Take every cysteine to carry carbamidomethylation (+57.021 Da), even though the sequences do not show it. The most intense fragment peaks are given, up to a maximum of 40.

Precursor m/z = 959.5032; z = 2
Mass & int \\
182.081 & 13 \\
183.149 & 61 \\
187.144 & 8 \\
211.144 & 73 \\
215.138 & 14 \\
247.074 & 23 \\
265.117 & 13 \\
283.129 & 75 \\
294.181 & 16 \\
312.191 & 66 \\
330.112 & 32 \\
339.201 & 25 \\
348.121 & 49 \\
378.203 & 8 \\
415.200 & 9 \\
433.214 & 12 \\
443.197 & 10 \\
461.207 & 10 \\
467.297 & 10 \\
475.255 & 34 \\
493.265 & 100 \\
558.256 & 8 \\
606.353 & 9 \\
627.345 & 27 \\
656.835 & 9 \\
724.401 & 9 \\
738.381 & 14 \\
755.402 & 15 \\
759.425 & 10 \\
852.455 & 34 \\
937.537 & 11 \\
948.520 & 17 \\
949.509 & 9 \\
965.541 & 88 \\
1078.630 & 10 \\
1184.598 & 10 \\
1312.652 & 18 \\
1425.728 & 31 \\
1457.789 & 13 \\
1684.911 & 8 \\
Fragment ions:
493.27 → y4
283.13 → y2
211.14 → int. LP
312.19 → int. TLP
183.15 → int. LP-CO
348.12 → b3
475.26 → y4-H2O
330.11 → b3-H2O
1425.73 → b12
339.20 → int. PIQ
247.07 → b2
1312.65 → b11
294.18 → int. TLP-H2O
215.14 → int. TL
1457.79 → y12
265.12 → y2-H2O
182.08 → y1
433.21 → a4
467.30 → int. PIQK
461.21 → b4
443.20 → b4-H2O
1184.60 → b10
606.35 → y5
656.84 → b11^2+
724.40 → int. PIQKQE
378.20 → y3-H2O
187.14 → int. TL-CO
558.26 → b5
Possible identities:
1. MDTLPIQKQEQIPLTY - confident
Mods: none; Formula: C86H140N20O27S; Calculated monoisotopic mass: 1916.9918 Da; Bond coverage: 9 of 15; Source protein: Metalloendopeptidase OMA1, mitochondrial (OMA1, Q96E52); Species: Homo sapiens; Measured neutral mass: 1916.992 Da; Termini: one end was not made by the enzyme; Order not shown by the fragments: M1-D2, I6-E10, P13-L14

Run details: The study covers Homo sapiens and Mus musculus. The peptides come from proteins digested with trypsin. Instrument = Q Exactive.